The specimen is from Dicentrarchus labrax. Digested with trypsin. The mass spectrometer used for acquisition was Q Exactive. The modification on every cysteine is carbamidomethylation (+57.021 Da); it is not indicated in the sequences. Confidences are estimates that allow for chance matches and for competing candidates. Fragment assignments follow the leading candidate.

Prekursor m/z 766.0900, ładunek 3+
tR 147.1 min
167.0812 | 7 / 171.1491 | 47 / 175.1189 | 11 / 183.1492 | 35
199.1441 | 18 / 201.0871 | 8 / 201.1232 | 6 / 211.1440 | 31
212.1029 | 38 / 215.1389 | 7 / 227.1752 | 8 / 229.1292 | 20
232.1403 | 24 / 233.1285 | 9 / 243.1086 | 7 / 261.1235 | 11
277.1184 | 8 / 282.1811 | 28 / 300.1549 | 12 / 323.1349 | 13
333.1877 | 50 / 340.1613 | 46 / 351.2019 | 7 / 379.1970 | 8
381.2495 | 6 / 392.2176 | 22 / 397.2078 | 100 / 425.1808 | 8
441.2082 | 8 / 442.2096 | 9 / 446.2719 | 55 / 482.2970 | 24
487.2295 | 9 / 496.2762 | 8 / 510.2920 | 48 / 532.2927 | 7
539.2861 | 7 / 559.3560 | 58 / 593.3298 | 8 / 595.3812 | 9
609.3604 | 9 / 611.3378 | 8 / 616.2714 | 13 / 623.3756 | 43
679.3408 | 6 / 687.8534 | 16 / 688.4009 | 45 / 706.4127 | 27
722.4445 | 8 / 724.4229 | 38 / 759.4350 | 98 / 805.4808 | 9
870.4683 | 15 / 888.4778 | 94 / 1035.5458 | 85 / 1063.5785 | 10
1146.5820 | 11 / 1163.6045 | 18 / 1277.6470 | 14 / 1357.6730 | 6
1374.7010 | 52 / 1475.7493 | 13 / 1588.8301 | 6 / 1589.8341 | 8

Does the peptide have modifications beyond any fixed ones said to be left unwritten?
No reportable modification.

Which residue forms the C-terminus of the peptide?
It is arginine (R).

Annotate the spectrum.
mz,ion
171.1491,a2
175.1189,y1
183.1492,PL-CO internal
199.1441,b2
201.0871,EA internal
211.1440,PL internal
212.1029,PN internal
215.1389,LT internal
227.1752,IL internal
232.1403,y2
243.1086,NQ internal
277.1184,FE internal
282.1811,PLA internal
300.1549,LAD internal
333.1877,y3
340.1613,PNQ internal
381.2495,VPLA internal
397.2078,PLAD internal
441.2082,TPNQ internal
446.2719,y4
487.2295,PNQF internal
510.2920,PLADI internal
559.3560,y5
616.2714,PNQFE internal
623.3756,PLADIL internal
679.3408,y12-NH3++
687.8534,y12++
688.4009,y6
759.4350,y7
870.4683,y8-H2O
888.4778,y8
1035.5458,y9
1146.5820,y10-NH3
1163.6045,y10
1277.6470,y11
1357.6730,y12-NH3
1374.7010,y12
1475.7493,y13
1588.8301,y14
1589.8341,y14 13C

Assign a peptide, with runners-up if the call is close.
VVPLADILTPNQFEAELLTGR
Confidence in the match: 0.99
Not ruled out: n/a

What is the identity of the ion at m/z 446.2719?
The ion y4 gives the peak at m/z 446.2719; it corresponds to the last 4 residues (LTGR), charge 1+.

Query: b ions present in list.
b2.